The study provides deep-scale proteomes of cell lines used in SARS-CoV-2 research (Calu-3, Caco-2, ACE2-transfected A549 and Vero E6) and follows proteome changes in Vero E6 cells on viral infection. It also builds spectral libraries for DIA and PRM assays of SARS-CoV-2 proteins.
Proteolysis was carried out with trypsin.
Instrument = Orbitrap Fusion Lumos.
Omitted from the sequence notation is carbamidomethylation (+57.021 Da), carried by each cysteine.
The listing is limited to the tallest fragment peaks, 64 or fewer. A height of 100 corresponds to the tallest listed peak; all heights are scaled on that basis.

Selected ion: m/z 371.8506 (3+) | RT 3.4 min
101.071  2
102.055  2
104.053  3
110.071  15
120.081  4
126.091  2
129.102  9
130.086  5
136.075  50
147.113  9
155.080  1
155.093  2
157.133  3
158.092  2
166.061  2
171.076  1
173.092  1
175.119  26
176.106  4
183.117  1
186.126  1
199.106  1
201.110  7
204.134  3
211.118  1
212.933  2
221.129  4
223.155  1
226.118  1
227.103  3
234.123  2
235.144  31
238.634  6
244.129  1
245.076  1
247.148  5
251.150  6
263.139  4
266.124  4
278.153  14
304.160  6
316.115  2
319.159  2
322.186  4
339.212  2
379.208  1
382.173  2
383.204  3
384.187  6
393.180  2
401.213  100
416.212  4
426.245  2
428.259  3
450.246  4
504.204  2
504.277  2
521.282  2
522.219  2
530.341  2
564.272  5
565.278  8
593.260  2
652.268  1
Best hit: ALHQAAEDMK
Probability: 0.99
Precursor error: +1.4 ppm; Matched intensity: 19%; Cleavages seen: 7 of 9; Observed mass: 1112.530 Da; Order not fixed by the main ion series: A1-H3
Explained peaks:
ion	m/z
Q immonium	101.071
E immonium	102.055
M immonium	104.053
H immonium	110.071
y1-H2O	129.102
y1-NH3	130.086
y1	147.113
a2	157.133
y2	278.153
b3	322.186
y3	393.180
b4	450.246
b5	521.282
y4	522.219
y5	593.260